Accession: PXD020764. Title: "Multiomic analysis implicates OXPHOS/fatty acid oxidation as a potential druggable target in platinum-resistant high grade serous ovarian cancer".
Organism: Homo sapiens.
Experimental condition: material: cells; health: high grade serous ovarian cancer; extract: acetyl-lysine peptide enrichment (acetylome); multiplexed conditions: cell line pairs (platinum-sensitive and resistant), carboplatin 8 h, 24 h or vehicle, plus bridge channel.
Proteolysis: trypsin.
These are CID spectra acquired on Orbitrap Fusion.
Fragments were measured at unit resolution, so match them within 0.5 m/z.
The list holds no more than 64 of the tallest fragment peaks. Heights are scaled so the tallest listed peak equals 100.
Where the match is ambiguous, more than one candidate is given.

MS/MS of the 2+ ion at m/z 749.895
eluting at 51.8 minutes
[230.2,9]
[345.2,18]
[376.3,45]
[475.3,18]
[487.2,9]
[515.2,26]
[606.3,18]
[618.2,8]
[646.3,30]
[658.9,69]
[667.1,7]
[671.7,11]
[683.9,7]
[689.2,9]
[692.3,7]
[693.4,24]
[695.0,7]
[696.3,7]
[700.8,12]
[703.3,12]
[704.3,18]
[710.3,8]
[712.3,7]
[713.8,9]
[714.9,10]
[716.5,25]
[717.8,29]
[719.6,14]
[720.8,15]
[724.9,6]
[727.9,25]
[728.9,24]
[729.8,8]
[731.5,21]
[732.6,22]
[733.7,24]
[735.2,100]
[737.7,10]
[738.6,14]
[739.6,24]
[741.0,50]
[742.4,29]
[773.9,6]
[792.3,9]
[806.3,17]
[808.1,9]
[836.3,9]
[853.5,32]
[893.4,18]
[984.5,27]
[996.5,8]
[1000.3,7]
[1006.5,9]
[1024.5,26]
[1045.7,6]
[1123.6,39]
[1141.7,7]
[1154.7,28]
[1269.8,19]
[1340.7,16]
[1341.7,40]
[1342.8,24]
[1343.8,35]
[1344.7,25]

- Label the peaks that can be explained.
  345.2 [b1]; 376.3 [y1]; 475.3 [y2]; 487.2 [a2]; 515.2 [b2]; 606.3 [y3]; 618.2 [a3]; 646.3 [b3]; 693.4 [y4]; 741.0 [prec-H2O²⁺]; 806.3 [b4]; 853.5 [y5]; 893.4 [b5]; 984.5 [y6]; 996.5 [a6]; 1006.5 [b6-H2O]; 1024.5 [b6]; 1123.6 [b7]; 1154.7 [y7]

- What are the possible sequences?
  [TMT6plex]-DK[Acetyl]MC[Carbamidomethyl]SMVK[TMT6plex] (confidence 0.99)

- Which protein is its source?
  Small ribosomal subunit protein eS1 (RPS3A, P61247), residues 108 to 115.

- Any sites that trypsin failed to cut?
  No.